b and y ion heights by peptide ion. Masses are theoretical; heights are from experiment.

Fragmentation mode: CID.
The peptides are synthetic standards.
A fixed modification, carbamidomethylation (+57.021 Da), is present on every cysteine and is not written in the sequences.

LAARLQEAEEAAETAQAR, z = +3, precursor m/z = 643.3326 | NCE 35
mz:185.1284 int:1 [b2]
mz:223.1295 int:1 [y4 2+]
mz:246.1561 int:10 [y2]
mz:256.1656 int:1 [b3]
mz:263.1790 int:1 [b5 2+]
mz:327.2083 int:1 [b6 2+]
mz:338.1747 int:1 [y6 2+]
mz:373.6932 int:2 [y7 2+]
mz:374.2146 int:28 [y3]
mz:409.2118 int:2 [y8 2+]
mz:412.2667 int:2 [b4]
mz:427.2481 int:3 [b8 2+]
mz:445.2518 int:44 [y4]
mz:473.7331 int:3 [y9 2+]
mz:491.7694 int:12 [b9 2+]
mz:525.3508 int:2 [b5]
mz:538.2543 int:3 [y10 2+]
mz:546.2994 int:40 [y5]
mz:556.2908 int:32 [b10 2+]
mz:591.8093 int:100 [b11 2+]
mz:627.3279 int:60 [b12 2+]
mz:638.2942 int:1 [y12 2+]
mz:653.4093 int:5 [b6]
mz:675.3420 int:43 [y6]
mz:691.8492 int:78 [b13 2+]
mz:702.3235 int:2 [y13 2+]
mz:742.3730 int:95 [b14 2+]
mz:746.3792 int:32 [y7]
mz:777.8915 int:35 [b15 2+]
mz:782.4519 int:7 [b7]
mz:817.4163 int:12 [y8]
mz:836.9161 int:2 [y15 2+]
mz:841.9208 int:52 [b16 2+]
mz:853.4890 int:5 [b8]
mz:872.4346 int:2 [y16 2+]
mz:877.4394 int:37 [b17 2+]
mz:907.9532 int:3 [y17 2+]
mz:946.4589 int:4 [y9]
mz:982.5316 int:7 [b9]
mz:1075.5015 int:1 [y10]
mz:1111.5742 int:5 [b10]
mz:1146.5386 int:1 [y11]
mz:1182.6113 int:5 [b11]
mz:1253.6484 int:2 [b12]
mz:1275.5812 int:1 [y12]
mz:1382.6910 int:1 [b13]
mz:1554.7759 int:1 [b15]

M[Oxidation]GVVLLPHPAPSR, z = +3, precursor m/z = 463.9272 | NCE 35
mz:175.1190 int:1 [y1]
mz:180.1055 int:1 [y3 2+]
mz:205.0641 int:7 [b2]
mz:262.1510 int:1 [y2]
mz:264.1505 int:2 [y5 2+]
mz:304.1326 int:21 [b3]
mz:332.6799 int:5 [y6 2+]
mz:359.2037 int:1 [y3]
mz:381.2063 int:15 [y7 2+]
mz:403.2010 int:8 [b4]
mz:430.2408 int:1 [y4]
mz:432.2440 int:5 [b8 2+]
mz:437.7483 int:11 [y8 2+]
mz:480.7704 int:1 [b9 2+]
mz:494.2903 int:31 [y9 2+]
mz:516.2850 int:2 [b5]
mz:516.2889 int:2 [b10 2+]
mz:527.2936 int:12 [y5]
mz:543.8246 int:100 [y10 2+]
mz:564.8154 int:1 [b11 2+]
mz:593.3588 int:12 [y11 2+]
mz:608.3314 int:1 [b12 2+]
mz:629.3691 int:2 [b6]
mz:664.3525 int:1 [y6]
mz:726.4219 int:1 [b7]
mz:761.4053 int:4 [y7]
mz:863.4808 int:1 [b8]
mz:874.4894 int:1 [y8]
mz:987.5734 int:1 [y9]

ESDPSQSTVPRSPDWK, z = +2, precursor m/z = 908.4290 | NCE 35
mz:332.1089 int:1 [b3]
mz:333.1921 int:17 [y2]
mz:429.1616 int:1 [b4]
mz:448.2191 int:1 [y3]
mz:516.1936 int:1 [b5]
mz:543.2905 int:1 [y9 2+]
mz:545.2719 int:2 [y4]
mz:586.8066 int:1 [y10 2+]
mz:592.7808 int:1 [b11 2+]
mz:632.3038 int:2 [y5]
mz:636.2968 int:1 [b12 2+]
mz:644.2522 int:1 [b6]
mz:650.8359 int:3 [y11 2+]
mz:684.8231 int:1 [b13 2+]
mz:694.3519 int:2 [y12 2+]
mz:731.2842 int:1 [b7]
mz:742.8782 int:100 [y13 2+]
mz:788.4050 int:1 [y6]
mz:800.3917 int:3 [y14 2+]
mz:832.3319 int:2 [b8]
mz:835.3763 int:3 [b15 2+]
mz:843.9077 int:7 [y15 2+]
mz:885.4577 int:47 [y7]
mz:931.4003 int:7 [b9]
mz:984.5261 int:4 [y8]
mz:1028.4531 int:1 [b10]
mz:1085.5739 int:4 [y9]
mz:1172.6058 int:6 [y10]
mz:1184.5542 int:2 [b11]
mz:1271.5862 int:2 [b12]
mz:1300.6644 int:1 [y11]
mz:1368.6390 int:1 [b13]
mz:1387.6964 int:1 [y12]
mz:1483.6659 int:37 [b14]
mz:1484.7493 int:6 [y13]
mz:1599.7761 int:1 [y14]
mz:1669.7452 int:2 [b15]

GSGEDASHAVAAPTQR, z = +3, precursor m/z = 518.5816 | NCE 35
mz:175.1190 int:1 [y1]
mz:202.0822 int:1 [b3]
mz:202.6162 int:1 [y3 2+]
mz:251.1426 int:28 [y4 2+]
mz:286.6612 int:10 [y5 2+]
mz:303.1775 int:2 [y2]
mz:322.1797 int:9 [y6 2+]
mz:331.1248 int:4 [b4]
mz:371.1436 int:1 [b8 2+]
mz:371.7140 int:1 [y7 2+]
mz:404.2252 int:5 [y3]
mz:406.6621 int:4 [b9 2+]
mz:446.1518 int:3 [b5]
mz:456.1963 int:52 [b10 2+]
mz:475.7620 int:2 [y9 2+]
mz:491.7149 int:25 [b11 2+]
mz:501.2780 int:100 [y4]
mz:519.2780 int:1 [y10 2+]
mz:527.2334 int:24 [b12 2+]
mz:554.7965 int:7 [y11 2+]
mz:572.3151 int:23 [y5]
mz:575.7598 int:2 [b13 2+]
mz:604.2209 int:1 [b7]
mz:612.3100 int:19 [y12 2+]
mz:626.2836 int:1 [b14 2+]
mz:643.3522 int:63 [y6]
mz:676.8313 int:6 [y13 2+]
mz:690.3129 int:1 [b15 2+]
mz:705.3420 int:48 [y14 2+]
mz:741.2798 int:1 [b8]
mz:742.4206 int:2 [y7]
mz:812.3170 int:6 [b9]
mz:813.4577 int:4 [y8]
mz:911.3854 int:12 [b10]
mz:982.4225 int:5 [b11]
mz:1053.4596 int:6 [b12]

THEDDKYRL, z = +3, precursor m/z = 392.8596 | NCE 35
mz:120.0606 int:1 [b2 2+]
mz:132.1019 int:1 [y1]
mz:184.5819 int:1 [b3 2+]
mz:226.1368 int:4 [y3 2+]
mz:239.1139 int:9 [b2]
mz:242.0953 int:1 [b4 2+]
mz:288.2030 int:2 [y2]
mz:290.1843 int:14 [y4 2+]
mz:299.6088 int:1 [b5 2+]
mz:347.6978 int:100 [y5 2+]
mz:368.1565 int:2 [b3]
mz:405.2112 int:2 [y6 2+]
mz:445.1880 int:1 [b7 2+]
mz:451.2664 int:19 [y3]
mz:469.7325 int:9 [y7 2+]
mz:483.1834 int:46 [b4]
mz:523.2385 int:1 [b8 2+]
mz:538.2620 int:7 [y8 2+]
mz:579.3613 int:1 [y4]
mz:598.2103 int:4 [b5]
mz:694.3882 int:1 [y5]
mz:726.3053 int:1 [b6]
mz:809.4152 int:1 [y6]
mz:938.4578 int:1 [y7]

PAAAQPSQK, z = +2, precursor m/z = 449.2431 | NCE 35
mz:147.1128 int:6 [y1]
mz:169.0972 int:50 [b2]
mz:240.1343 int:44 [b3]
mz:275.1714 int:9 [y2]
mz:311.1714 int:16 [b4]
mz:329.6796 int:2 [y6 2+]
mz:362.2034 int:15 [y3]
mz:365.1981 int:5 [y7 2+]
mz:400.7167 int:11 [y8 2+]
mz:439.2299 int:78 [b5]
mz:459.2562 int:90 [y4]
mz:536.2827 int:8 [b6]
mz:587.3148 int:17 [y5]
mz:658.3519 int:41 [y6]
mz:729.3890 int:100 [y7]
mz:800.4261 int:43 [y8]

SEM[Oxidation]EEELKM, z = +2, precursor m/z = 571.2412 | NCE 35
mz:217.0819 int:9 [b2]
mz:278.1533 int:23 [y2]
mz:325.1649 int:1 [y5 2+]
mz:364.1173 int:4 [b3]
mz:391.2374 int:14 [y3]
mz:463.2039 int:18 [y7 2+]
mz:493.1599 int:4 [b4]
mz:496.7157 int:100 [b8 2+]
mz:520.2800 int:9 [y4]
mz:527.7252 int:5 [y8 2+]
mz:622.2025 int:7 [b5]
mz:649.3225 int:8 [y5]
mz:751.2451 int:9 [b6]
mz:778.3651 int:11 [y6]
mz:864.3292 int:51 [b7]
mz:925.4005 int:23 [y7]
mz:992.4241 int:32 [b8]

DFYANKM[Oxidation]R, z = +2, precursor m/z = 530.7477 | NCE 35
mz:175.1190 int:5 [y1]
mz:263.1026 int:15 [b2]
mz:318.1683 int:3 [y5 2+]
mz:322.1544 int:7 [y2]
mz:399.7000 int:64 [y6 2+]
mz:426.1660 int:13 [b3]
mz:443.6918 int:1 [b7 2+]
mz:450.2493 int:6 [y3]
mz:473.2342 int:100 [y7 2+]
mz:497.2031 int:5 [b4]
mz:564.2922 int:20 [y4]
mz:611.2460 int:2 [b5]
mz:635.3293 int:38 [y5]
mz:739.3409 int:1 [b6]
mz:798.3927 int:23 [y6]
mz:886.3763 int:3 [b7]
mz:945.4611 int:1 [y7]

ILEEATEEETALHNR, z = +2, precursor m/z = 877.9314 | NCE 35
mz:289.1619 int:17 [y2]
mz:356.2180 int:4 [b3]
mz:426.2208 int:69 [y3]
mz:485.2411 int:9 [y8 2+]
mz:485.2606 int:9 [b4]
mz:539.3049 int:75 [y4]
mz:549.7623 int:3 [y9 2+]
mz:556.2977 int:9 [b5]
mz:600.2862 int:6 [y10 2+]
mz:610.3420 int:52 [y5]
mz:635.8047 int:7 [y11 2+]
mz:657.3454 int:8 [b6]
mz:700.3260 int:40 [y12 2+]
mz:711.3896 int:81 [y6]
mz:764.8474 int:70 [y13 2+]
mz:786.3880 int:14 [b7]
mz:790.8755 int:1 [b14 2+]
mz:821.3893 int:31 [y14 2+]
mz:840.4323 int:71 [y7]
mz:915.4305 int:11 [b8]
mz:969.4749 int:98 [y8]
mz:1044.4731 int:14 [b9]
mz:1098.5175 int:64 [y9]
mz:1145.5209 int:5 [b10]
mz:1199.5651 int:100 [y10]
mz:1216.5580 int:15 [b11]
mz:1270.6022 int:54 [y11]
mz:1329.6420 int:8 [b12]
mz:1399.6448 int:17 [y12]
mz:1466.7009 int:31 [b13]
mz:1528.6874 int:21 [y13]
mz:1580.7439 int:12 [b14]

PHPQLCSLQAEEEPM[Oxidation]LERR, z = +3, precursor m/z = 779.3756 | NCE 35
mz:235.1190 int:100 [b2]
mz:287.1608 int:1 [b5 2+]
mz:287.1770 int:1 [y4 2+]
mz:331.2201 int:11 [y2]
mz:332.1717 int:4 [b3]
mz:367.1761 int:1 [b6 2+]
mz:409.2211 int:14 [y6 2+]
mz:460.2303 int:4 [b4]
mz:460.2627 int:4 [y3]
mz:467.2342 int:1 [b8 2+]
mz:473.7424 int:10 [y7 2+]
mz:531.2635 int:1 [b9 2+]
mz:538.2637 int:9 [y8 2+]
mz:566.7820 int:1 [b10 2+]
mz:573.3143 int:6 [b5]
mz:573.3467 int:6 [y4]
mz:602.7850 int:1 [y9 2+]
mz:631.3033 int:2 [b11 2+]
mz:638.3035 int:2 [y10 2+]
mz:695.8246 int:13 [b12 2+]
mz:720.3821 int:5 [y5]
mz:733.3450 int:5 [b6]
mz:758.8749 int:60 [y12 2+]
mz:760.3459 int:6 [b13 2+]
mz:802.3909 int:12 [y13 2+]
mz:808.8723 int:1 [b14 2+]
mz:817.4349 int:7 [y6]
mz:820.3770 int:2 [b7]
mz:882.3900 int:26 [b15 2+]
mz:882.4062 int:26 [y14 2+]
mz:933.4611 int:2 [b8]
mz:938.9320 int:41 [b16 2+]
mz:938.9482 int:41 [y15 2+]
mz:946.4775 int:4 [y7]
mz:1003.4533 int:27 [b17 2+]
mz:1061.5197 int:2 [b9]
mz:1075.5200 int:2 [y8]
mz:1081.5039 int:5 [b18 2+]
mz:1120.0333 int:2 [y18 2+]
mz:1132.5568 int:1 [b10]
mz:1261.5994 int:3 [b11]
mz:1275.5997 int:1 [y10]
mz:1390.6420 int:3 [b12]
mz:1516.7424 int:1 [y12]
mz:1519.6846 int:6 [b13]

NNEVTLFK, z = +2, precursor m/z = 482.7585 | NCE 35
mz:147.1128 int:9 [y1]
mz:229.0931 int:45 [b2]
mz:254.6601 int:1 [y4 2+]
mz:294.1812 int:35 [y2]
mz:304.1943 int:1 [y5 2+]
mz:358.1357 int:37 [b3]
mz:368.7156 int:1 [y6 2+]
mz:407.2653 int:22 [y3]
mz:425.7371 int:19 [y7 2+]
mz:457.2041 int:15 [b4]
mz:508.3130 int:68 [y4]
mz:558.2518 int:4 [b5]
mz:607.3813 int:84 [y5]
mz:671.3359 int:5 [b6]
mz:736.4240 int:100 [y6]
mz:818.4043 int:8 [b7]
mz:850.4669 int:6 [y7]